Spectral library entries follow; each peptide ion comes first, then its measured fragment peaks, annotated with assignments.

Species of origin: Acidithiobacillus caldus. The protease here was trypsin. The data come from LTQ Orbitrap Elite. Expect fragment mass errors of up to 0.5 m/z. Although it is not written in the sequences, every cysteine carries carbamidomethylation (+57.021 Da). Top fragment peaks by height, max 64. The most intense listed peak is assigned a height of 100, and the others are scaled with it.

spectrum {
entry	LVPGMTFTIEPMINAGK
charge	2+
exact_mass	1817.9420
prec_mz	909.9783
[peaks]
1430.83/1.2 (b13); 1322.76/1.8 (y12 iso1); 1321.81/4.1 (y12); 1292.88/2.5; 1291.77/3.0; 1251.64/3.1;
1251.14/4.5; 1250.55/1.4; 1239.69/3.1; 1220.64/4.9 (y11); 1198.72/2.6; 1198.18/3.8;
1190.76/1.8; 1190.16/2.4; 1189.65/1.5; 1137.73/2.5; 1134.62/4.0; 1134.18/4.4;
1133.68/3.3; 1089.63/5.4 (b10); 1073.64/5.6 (y10); 1070.61/4.0; 1070.14/5.5; 1058.10/10.1;
1057.57/7.3; 1020.13/8.6; 1019.64/10.3; 1011.59/2.8; 989.10/2.8; 988.55/5.0;
983.69/2.6; 972.61/5.0 (y9); 960.53/3.9 (b9); 901.03/6.7 (p-H2O++); 900.57/5.3; 898.94/4.5;
893.63/3.7; 892.54/3.8; 888.14/4.2; 887.60/4.4; 859.56/12.5 (y8); 804.48/53.6;
804.00/100.0 (y15++); 795.51/4.8; 795.00/8.3 (y15-H2O++); 782.53/3.6; 782.05/7.7; 781.50/15.9;
731.49/1.9 (y7 iso1); 730.50/9.5 (y7); 721.49/1.4; 703.43/3.7; 697.56/1.4; 691.44/2.2;
676.50/4.3; 661.47/3.4 (y12++); 647.48/1.9; 647.00/1.3; 646.42/1.9; 630.46/1.7;
615.35/1.1 (y6-H2O); 414.28/1.1; 399.18/1.0; 389.25/1.1 (y4)
}
Confidence in the match: 0.99